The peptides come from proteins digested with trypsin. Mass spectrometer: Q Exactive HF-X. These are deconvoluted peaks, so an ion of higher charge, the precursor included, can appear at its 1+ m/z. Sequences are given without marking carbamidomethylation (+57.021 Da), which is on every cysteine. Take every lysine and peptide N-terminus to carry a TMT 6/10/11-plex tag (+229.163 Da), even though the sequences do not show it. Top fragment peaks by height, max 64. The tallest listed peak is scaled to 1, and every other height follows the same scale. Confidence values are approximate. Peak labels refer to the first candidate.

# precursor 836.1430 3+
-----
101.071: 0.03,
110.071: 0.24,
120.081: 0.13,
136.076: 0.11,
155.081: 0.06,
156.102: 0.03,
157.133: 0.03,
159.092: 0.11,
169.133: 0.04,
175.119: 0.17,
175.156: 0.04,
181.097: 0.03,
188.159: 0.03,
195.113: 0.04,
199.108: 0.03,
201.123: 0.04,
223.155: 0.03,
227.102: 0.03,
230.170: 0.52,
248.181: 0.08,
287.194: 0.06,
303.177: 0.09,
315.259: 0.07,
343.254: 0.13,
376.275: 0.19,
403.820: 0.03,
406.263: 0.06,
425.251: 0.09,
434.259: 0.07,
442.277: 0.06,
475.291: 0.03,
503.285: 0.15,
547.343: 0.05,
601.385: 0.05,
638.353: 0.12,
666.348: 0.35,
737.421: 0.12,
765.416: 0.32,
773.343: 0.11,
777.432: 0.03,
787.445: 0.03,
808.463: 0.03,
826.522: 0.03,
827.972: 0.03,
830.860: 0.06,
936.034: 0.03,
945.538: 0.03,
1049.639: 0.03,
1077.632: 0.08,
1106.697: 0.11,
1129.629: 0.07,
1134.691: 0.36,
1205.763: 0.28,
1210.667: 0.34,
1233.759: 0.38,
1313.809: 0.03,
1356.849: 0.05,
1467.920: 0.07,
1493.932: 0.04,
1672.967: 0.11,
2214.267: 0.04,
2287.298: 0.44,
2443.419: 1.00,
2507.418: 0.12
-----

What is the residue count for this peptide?
It contains 18 residues.

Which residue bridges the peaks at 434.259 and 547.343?
Spacing 113.084 -> leucine or isoleucine (L/I), residue mass 113.084.

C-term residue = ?
It is arginine (R).

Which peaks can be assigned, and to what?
{"imm. F": 120.081, "y1": 175.119, "whole tag": 230.170, "b1": 287.194, "a2": 406.263, "y4-NH3": 425.251, "b2": 434.259, "y4": 442.277, "b3": 547.343, "b5": 777.432, "y7": 787.445, "a6": 1106.697, "b6": 1134.691, "a7": 1205.763, "b7": 1233.759}

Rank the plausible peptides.
1) GFITEKVPM(ox)LEMTLPGLR (prob. 95%)
2) GFITEKVPMLEM(ox)TLPGLR (prob. 5%)
These differ only in where the modification sits.

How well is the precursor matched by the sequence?
The error is -1.3 ppm, given a calculated m/z of 836.1441.

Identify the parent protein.
Sulfotransferase 1B1 (SULT1B1, O43704), residues 73 to 90.

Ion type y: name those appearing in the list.
y1, y4 and y7.